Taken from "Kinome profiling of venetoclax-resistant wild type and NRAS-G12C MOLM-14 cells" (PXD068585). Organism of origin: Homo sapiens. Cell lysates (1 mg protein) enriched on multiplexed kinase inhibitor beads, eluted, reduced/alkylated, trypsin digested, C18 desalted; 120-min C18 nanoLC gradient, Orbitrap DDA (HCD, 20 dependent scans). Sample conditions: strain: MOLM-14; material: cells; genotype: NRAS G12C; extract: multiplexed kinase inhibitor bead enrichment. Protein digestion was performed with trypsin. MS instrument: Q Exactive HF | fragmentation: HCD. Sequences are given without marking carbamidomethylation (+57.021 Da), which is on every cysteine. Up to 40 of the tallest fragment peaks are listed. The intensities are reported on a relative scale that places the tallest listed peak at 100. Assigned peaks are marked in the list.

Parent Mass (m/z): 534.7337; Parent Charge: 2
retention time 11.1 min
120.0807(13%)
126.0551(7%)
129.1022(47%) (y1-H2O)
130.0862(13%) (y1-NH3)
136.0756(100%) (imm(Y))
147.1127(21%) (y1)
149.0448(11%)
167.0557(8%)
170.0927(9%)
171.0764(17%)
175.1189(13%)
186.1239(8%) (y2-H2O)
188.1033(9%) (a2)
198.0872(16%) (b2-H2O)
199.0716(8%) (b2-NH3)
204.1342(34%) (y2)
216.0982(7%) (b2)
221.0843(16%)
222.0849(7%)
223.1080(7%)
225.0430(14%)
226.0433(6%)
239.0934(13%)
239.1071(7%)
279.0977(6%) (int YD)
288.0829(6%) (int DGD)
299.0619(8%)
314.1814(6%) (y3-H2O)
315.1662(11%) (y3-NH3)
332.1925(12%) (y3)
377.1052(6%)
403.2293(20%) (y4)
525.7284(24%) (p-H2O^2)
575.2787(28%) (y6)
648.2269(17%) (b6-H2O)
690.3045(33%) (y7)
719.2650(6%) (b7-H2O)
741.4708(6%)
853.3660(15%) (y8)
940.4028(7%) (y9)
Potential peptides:
#1 QSYDGDAQGK: 0.99
Modifications: none
Molecular formula: C43H65N13O19
Calculated mass: 1067.4520 Da
Precursor mass error: +0.8 ppm
Bonds covered: 8 of 9
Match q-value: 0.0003
Protein's organism: Homo sapiens
Stretches of unproven order: G5-D6